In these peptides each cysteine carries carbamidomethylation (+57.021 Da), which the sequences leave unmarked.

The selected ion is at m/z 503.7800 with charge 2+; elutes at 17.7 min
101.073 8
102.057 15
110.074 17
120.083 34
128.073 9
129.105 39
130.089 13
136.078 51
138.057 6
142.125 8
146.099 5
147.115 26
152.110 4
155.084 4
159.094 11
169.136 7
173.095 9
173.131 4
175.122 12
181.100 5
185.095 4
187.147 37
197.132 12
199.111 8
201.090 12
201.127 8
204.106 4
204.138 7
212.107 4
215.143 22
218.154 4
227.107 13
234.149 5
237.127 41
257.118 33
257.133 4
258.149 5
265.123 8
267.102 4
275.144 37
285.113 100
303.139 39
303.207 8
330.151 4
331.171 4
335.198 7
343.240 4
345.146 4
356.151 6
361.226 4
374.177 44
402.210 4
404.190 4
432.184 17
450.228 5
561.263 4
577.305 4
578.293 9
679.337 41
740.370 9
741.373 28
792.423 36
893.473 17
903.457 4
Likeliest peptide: LTLTQM(ox)VGK
Match confidence: almost certain, 99%
Modified residues: oxidation on M6; Theoretical neutral mass: 1005.5529 Da; Precursor mass error: -7.4 ppm; Backbone bonds with an ion: 7 of 8; Source protein: DNA repair endonuclease XPF (ERCC4, Q92889); Species: Homo sapiens
Labelled peaks: 679.337 is y6; 129.105 is y1-H2O; 187.147 is a2; 792.423 is y7; 147.115 is y1; 215.143 is b2; 893.473 is y8; 130.089 is y1-NH3; 197.132 is b2-H2O; 578.293 is y5; 101.073 is Q immonium; 303.207 is y3; 204.138 is y2; 561.263 is y5-NH3; 331.171 is y6-H2O++

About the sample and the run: Organism(s): Homo sapiens. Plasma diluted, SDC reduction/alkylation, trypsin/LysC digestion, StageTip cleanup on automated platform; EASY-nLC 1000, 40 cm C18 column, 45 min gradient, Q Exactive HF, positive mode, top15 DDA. Sample conditions: material: blood plasma; clinical group: obesity; extract: undepleted plasma digest. Digested with trypsin. Fragmentation | HCD.